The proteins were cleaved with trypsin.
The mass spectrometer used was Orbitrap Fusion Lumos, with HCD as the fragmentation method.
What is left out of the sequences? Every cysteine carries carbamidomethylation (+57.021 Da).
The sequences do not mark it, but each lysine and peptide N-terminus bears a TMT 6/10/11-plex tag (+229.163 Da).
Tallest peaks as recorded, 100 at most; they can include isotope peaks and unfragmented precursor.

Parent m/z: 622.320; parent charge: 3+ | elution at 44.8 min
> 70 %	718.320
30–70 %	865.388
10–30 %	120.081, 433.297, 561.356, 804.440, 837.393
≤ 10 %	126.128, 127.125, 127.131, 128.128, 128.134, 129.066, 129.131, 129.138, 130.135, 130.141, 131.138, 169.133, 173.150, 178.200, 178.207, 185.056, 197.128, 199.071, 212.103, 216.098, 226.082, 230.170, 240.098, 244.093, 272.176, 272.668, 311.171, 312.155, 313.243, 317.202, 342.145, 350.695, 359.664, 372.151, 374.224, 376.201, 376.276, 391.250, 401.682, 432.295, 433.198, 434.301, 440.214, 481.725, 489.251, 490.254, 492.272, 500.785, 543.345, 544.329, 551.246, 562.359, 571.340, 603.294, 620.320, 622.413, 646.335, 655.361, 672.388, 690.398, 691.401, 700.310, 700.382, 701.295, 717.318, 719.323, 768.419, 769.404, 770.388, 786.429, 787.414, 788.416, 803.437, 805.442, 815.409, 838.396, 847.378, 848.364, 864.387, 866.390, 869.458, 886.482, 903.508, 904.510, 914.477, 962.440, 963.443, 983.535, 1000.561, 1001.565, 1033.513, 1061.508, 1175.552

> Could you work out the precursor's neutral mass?
Mass (neutral) 1863.938 Da, computed as (m/z − 1.00728) × 3.

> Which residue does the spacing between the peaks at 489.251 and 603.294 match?
Observed difference: 114.043. Matching residue: asparagine (N). Residue mass: 114.043.

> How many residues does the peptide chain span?
A total of 13 residues.

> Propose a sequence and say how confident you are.
SGDNDFPVNEQGK (confidence 0.99)

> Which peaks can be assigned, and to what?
{"120.081": "imm. F", "126.128": "reporter", "127.125": "reporter", "127.131": "reporter", "128.128": "reporter", "128.134": "reporter", "129.131": "reporter", "129.138": "reporter", "130.135": "reporter", "130.141": "reporter", "131.138": "reporter", "169.133": "int(PV-CO)", "197.128": "int(PV)", "216.098": "int(NE-CO)", "226.082": "int(NE-H2O)", "230.170": "whole tag", "244.093": "int(NE)", "272.668": "y3-NH3(2+)", "311.171": "int(PVN)", "317.202": "b1", "372.151": "int(NEQ)", "374.224": "b2", "376.276": "y1", "433.297": "y2", "434.301": "y2 M+1", "440.214": "int(PVNE)", "489.251": "b3", "490.254": "b3 M+1", "492.272": "y7-NH3(2+)", "500.785": "y7(2+)", "543.345": "y3-H2O", "544.329": "y3-NH3", "561.356": "y3", "562.359": "y3 M+1", "603.294": "b4", "672.388": "y4-H2O", "690.398": "y4", "691.401": "y4 M+1", "700.310": "b5-H2O", "701.295": "b5-NH3", "718.320": "b5", "719.323": "b5 M+1", "786.429": "y5-H2O", "787.414": "y5-NH3", "788.416": "y5-NH3 M+1", "804.440": "y5", "805.442": "y5 M+1", "837.393": "a6", "838.396": "a6 M+1", "847.378": "b6-H2O", "848.364": "b6-NH3", "865.388": "b6", "866.390": "b6 M+1", "886.482": "y6-NH3", "903.508": "y6", "904.510": "y6 M+1", "962.440": "b7", "963.443": "b7 M+1", "983.535": "y7-NH3", "1000.561": "y7", "1001.565": "y7 M+1", "1033.513": "a8", "1061.508": "b8", "1175.552": "b9"}

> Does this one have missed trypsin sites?
Missed cleavages: none.

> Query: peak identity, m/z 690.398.
The m/z 690.398 peak is y4, meaning the last 4 residues (EQGK), charge 1+.

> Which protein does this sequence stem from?
Aldo-keto reductase family 1 member C13 (Akr1c13, Q8VC28), residues 124 to 136.

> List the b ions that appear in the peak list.
b1, b2, b3, b4, b5, b6, b7, b8 and b9.